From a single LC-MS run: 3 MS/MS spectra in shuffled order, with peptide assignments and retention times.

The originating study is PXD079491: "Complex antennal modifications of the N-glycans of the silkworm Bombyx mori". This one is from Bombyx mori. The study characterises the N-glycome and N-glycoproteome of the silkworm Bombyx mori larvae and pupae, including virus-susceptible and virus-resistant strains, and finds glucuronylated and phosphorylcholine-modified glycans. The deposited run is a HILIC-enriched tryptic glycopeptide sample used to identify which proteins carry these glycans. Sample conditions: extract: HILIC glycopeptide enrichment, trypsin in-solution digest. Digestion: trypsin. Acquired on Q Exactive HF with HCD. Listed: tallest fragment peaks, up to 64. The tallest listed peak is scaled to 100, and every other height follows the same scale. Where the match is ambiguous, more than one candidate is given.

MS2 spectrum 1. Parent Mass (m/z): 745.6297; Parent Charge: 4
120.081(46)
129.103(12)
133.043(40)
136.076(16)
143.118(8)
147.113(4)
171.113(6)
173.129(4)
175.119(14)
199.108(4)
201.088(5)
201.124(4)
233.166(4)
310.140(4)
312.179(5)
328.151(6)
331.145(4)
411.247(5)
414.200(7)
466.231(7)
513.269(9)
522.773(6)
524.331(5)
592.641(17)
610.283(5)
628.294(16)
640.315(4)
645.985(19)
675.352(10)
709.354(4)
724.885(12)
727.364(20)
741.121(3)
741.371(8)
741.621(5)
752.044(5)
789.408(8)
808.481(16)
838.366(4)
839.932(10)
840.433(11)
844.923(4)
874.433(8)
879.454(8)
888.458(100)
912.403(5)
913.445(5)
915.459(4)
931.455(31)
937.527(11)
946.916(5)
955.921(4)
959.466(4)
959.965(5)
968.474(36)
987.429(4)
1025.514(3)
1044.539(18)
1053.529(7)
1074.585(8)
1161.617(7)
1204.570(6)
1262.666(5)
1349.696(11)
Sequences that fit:
1. PSTQVDVFGIC(cam)PTEVSTSHEGGAVIVHR [very strong]
Peak labels:
- 120.081: imm. F
- 133.043: imm. C(cam)
- 143.118: int(GI-CO)
- 171.113: int(GI)
- 175.119: y1
- 199.108: int(PT)
- 310.140: int(PTE-H2O)
- 312.179: y2
- 328.151: int(PTE)
- 331.145: int(GIC(cam))
- 411.247: y3
- 414.200: b4
- 513.269: b5
- 524.331: y4
- 592.641: y17³⁺
- 610.283: b6-H2O
- 628.294: b6
- 645.985: y18³⁺
- 675.352: y13²⁺
- 709.354: b7-H2O
- 724.885: y14²⁺
- 727.364: b7
- 741.121: parent-H2O⁴⁺
- 741.371: parent-NH3⁴⁺
- 741.621: parent-NH3⁴⁺ isotope
- 789.408: y15²⁺
- 808.481: y8
- 839.932: y16²⁺
- 840.433: y16²⁺ isotope
- 874.433: b8
- 879.454: y17-H2O²⁺
- 888.458: y17²⁺
- 913.445: b9-H2O
- 931.455: b9
- 937.527: y9
- 959.466: y18-H2O²⁺
- 959.965: y18-NH3²⁺
- 968.474: y18²⁺
- 1044.539: b10
- 1053.529: y20²⁺
- 1074.585: y10
- 1161.617: y11
- 1204.570: b11
- 1262.666: y12
- 1349.696: y13
Recorded at 130.5 min

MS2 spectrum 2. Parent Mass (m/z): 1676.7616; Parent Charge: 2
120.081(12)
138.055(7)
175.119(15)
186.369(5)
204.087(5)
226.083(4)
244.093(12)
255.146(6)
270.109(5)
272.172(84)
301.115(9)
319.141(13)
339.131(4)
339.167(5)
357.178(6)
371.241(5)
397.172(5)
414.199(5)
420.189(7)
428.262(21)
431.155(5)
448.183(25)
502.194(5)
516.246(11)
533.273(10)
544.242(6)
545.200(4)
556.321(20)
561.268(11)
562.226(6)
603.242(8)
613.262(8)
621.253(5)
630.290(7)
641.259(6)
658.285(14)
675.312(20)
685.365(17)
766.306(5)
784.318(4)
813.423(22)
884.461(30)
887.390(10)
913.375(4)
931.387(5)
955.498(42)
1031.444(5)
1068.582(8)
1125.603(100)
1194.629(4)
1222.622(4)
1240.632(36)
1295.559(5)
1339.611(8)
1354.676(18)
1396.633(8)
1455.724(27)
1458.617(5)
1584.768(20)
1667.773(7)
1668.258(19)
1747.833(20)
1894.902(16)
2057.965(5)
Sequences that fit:
1. FGNEINPDGSYTYFYETNN(deam)GIAAQEQGVPR [very strong]
Peak labels:
- 120.081: imm. F
- 175.119: y1
- 226.083: int(NE-H2O)
- 244.093: int(NE)
- 255.146: y2-NH3
- 270.109: int(PDG)
- 272.172: y2
- 301.115: int(GNE)
- 319.141: b3
- 339.167: int(NEI-H2O)
- 357.178: int(NEI)
- 371.241: y3
- 414.199: int(GNEI)
- 420.189: a4
- 428.262: y4
- 431.155: b4-NH3
- 448.183: b4
- 533.273: a5
- 544.242: b5-NH3
- 556.321: y5
- 561.268: b5
- 621.253: int(PDGSYT)
- 658.285: b6-NH3
- 675.312: b6
- 685.365: y6
- 813.423: y7
- 884.461: y8
- 887.390: b8
- 955.498: y9
- 1031.444: b10
- 1068.582: y10
- 1125.603: y11
- 1222.622: y12-H2O
- 1240.632: y12
- 1295.559: b12
- 1339.611: y24²⁺
- 1354.676: y13
- 1396.633: y25²⁺
- 1455.724: y14
- 1458.617: b13
- 1584.768: y15
- 1668.258: parent-NH3²⁺
- 1747.833: y16
- 1894.902: y17
- 2057.965: y18
Recorded at 141.0 min

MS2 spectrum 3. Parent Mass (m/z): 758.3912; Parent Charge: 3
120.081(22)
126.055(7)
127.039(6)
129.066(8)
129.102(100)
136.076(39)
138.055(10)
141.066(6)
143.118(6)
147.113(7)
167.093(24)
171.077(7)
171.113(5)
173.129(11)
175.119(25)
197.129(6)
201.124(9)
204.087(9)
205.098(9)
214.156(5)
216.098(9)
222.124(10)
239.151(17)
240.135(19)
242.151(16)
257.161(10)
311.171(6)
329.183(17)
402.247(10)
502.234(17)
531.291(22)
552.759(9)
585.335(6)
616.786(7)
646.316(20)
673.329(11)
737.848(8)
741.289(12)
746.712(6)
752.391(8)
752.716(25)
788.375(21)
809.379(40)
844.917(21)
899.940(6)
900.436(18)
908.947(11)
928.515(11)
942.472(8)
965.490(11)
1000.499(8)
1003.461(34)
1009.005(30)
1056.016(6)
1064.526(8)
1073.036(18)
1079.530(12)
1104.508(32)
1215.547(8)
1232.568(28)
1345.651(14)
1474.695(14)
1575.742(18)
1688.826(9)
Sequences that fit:
1. KQSLQLTEIQTH(cam)YDEVQR [strong]
Peak labels:
- 120.081: b2-H2O²⁺
- 136.076: imm. Y
- 173.129: int(SL-CO)
- 175.119: y1
- 201.124: int(SL)
- 214.156: int(LQ-CO)
- 216.098: int(QS)
- 239.151: b2-H2O
- 240.135: b2-NH3
- 242.151: int(LQ)
- 257.161: b2
- 311.171: int(QSL-H2O)
- 329.183: int(QSL)
- 402.247: y3
- 502.234: y7²⁺
- 531.291: y4
- 552.759: y8²⁺
- 585.335: b5
- 616.786: y9²⁺
- 646.316: y5
- 673.329: y10²⁺
- 737.848: y11²⁺
- 752.391: parent-H2O³⁺
- 752.716: parent-NH3³⁺
- 788.375: y12²⁺
- 809.379: y6
- 844.917: y13²⁺
- 899.940: y14-H2O²⁺
- 900.436: y14-NH3²⁺
- 908.947: y14²⁺
- 928.515: b8
- 965.490: y15²⁺
- 1000.499: y16-NH3²⁺
- 1003.461: y7
- 1009.005: y16²⁺
- 1064.526: y17-NH3²⁺
- 1073.036: y17²⁺
- 1104.508: y8
- 1215.547: y9-NH3
- 1232.568: y9
- 1345.651: y10
- 1474.695: y11
- 1575.742: y12
- 1688.826: y13
Recorded at 96.4 min